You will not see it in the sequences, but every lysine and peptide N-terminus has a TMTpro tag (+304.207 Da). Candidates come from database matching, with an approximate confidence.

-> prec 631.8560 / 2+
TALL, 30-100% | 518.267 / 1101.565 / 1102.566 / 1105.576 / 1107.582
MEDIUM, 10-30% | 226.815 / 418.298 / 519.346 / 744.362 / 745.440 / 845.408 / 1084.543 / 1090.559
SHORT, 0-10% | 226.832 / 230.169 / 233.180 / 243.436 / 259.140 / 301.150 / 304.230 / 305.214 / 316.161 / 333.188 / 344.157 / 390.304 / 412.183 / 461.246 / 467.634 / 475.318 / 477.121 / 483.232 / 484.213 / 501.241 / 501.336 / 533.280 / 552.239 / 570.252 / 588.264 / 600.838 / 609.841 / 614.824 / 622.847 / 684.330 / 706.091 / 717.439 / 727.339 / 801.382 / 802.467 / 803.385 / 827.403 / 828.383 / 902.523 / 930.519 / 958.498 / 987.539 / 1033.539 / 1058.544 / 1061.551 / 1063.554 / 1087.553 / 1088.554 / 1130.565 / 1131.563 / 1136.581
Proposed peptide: LTPEGQGTR
ID confidence: 0.99
Modified residues: only the fixed ones | Theoretical neutral mass: 1261.6951 Da | Error: +1.9 ppm | Matched intensity: 30% | Backbone bonds with an ion: 6 of 8 | Neutral mass: 1261.697 Da
Fragment assignments: y5+ at 518.267 | y7+ at 744.362 | b2+ at 519.346 | b1+ at 418.298 | y8+ at 845.408 | b4+ at 745.440 | a1+ at 390.304 | whole tag at 305.214 | y7-NH3+ at 727.339 | y3-NH3+ at 316.161 | b6+ at 930.519 | precursor-H2O++ at 622.847 | y5-NH3+ at 501.241 | internal-PEGQ at 412.183 | b5+ at 802.467 | b2-H2O+ at 501.336 | y8-NH3+ at 828.383 | y2-NH3+ at 259.140 | y8-H2O+ at 827.403 | y4+ at 461.246 | b7+ at 987.539 | a6+ at 902.523 | internal-GQGT at 344.157 | y3+ at 333.188 | internal-PEGQGT at 570.252

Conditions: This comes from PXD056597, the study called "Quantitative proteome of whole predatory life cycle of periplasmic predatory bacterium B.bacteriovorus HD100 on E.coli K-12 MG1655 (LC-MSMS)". The sample was prepared from Bdellovibrio bacteriovorus HD100. Sample details: strain: HD100 and K-12 MG1655; material: cell pellet; genotype: wild type; medium: Ca/HEPES buffer. Cleavage enzyme: trypsin. Instrument for these spectra: Orbitrap Fusion Lumos.